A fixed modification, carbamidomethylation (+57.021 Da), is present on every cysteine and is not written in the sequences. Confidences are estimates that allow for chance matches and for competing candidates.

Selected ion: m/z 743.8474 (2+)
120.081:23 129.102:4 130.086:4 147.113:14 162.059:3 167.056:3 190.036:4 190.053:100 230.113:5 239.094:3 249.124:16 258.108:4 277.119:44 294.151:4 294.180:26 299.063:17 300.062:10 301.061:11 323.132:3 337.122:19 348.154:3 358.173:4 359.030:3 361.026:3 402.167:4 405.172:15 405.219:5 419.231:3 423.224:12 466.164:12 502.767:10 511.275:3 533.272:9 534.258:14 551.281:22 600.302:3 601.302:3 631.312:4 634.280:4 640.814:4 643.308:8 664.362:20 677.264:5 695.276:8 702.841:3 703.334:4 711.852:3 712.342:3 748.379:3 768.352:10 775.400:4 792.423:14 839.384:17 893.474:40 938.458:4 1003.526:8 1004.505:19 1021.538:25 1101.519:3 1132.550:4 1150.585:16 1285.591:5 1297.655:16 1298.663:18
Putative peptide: [Acetyl]-M[Oxidation]FEQTQIQEFK - confident
Modified residues: acetylation on the N-terminus and oxidation on M1 | Elemental formula: C66H99N15O22S | Calculated monoisotopic mass: 1485.6810 Da | Error: -0.5 ppm | Share of listed intensity explained: 77% | Bond coverage: 10 of 10 | Source protein: Myosin regulatory light chain 2, ventricular/cardiac muscle isoform (MYL2, P10916) | Residues: 20-30 | Species: Homo sapiens | Neutral mass: 1485.680 Da | Order taken from the database: none
Peak labels:
120.081 23 Imm-F
129.102 4 y1-H2O
130.086 4 y1-NH3
147.113 14 y1
162.059 3 a1
167.056 3 ?
190.036 4 ?
190.053 100 b1
230.113 5 int(QT)
239.094 3 ?
249.124 16 int(FE-CO)
258.108 4 int(EQ)
277.119 44 int(FE)
294.151 4 ?
294.180 26 y2
299.063 17 ?
300.062 10 ?
301.061 11 ?
323.132 3 ?
337.122 19 b2
348.154 3 ?
358.173 4 int(QTQ)
359.030 3 ?
361.026 3 ?
402.167 4 b3-CH4SO
405.172 15 ?
405.219 5 y3-H2O
419.231 3 ?
423.224 12 y3
466.164 12 b3
502.767 10 ?
511.275 3 y8^2
533.272 9 y4-H2O
534.258 14 y4-NH3
551.281 22 y4
600.302 3 ?
601.302 3 ?
631.312 4 ?
634.280 4 ?
640.814 4 y10-NH3^2
643.308 8 ?
664.362 20 y5
677.264 5 b5-H2O
695.276 8 b5
702.841 3 ?
703.334 4 ?
711.852 3 prec-CH4SO^2
712.342 3 ?
748.379 3 ?
768.352 10 ?
775.400 4 y6-NH3
792.423 14 y6
839.384 17 ?
893.474 40 y7
938.458 4 ?
1003.526 8 y8-H2O
1004.505 19 y8-NH3
1021.538 25 y8
1101.519 3 ?
1132.550 4 y9-H2O
1150.585 16 y9
1285.591 5 ?
1297.655 16 y10
1298.663 18 y10 iso1

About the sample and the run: Origin (species): Homo sapiens. Fragmentation used: HCD.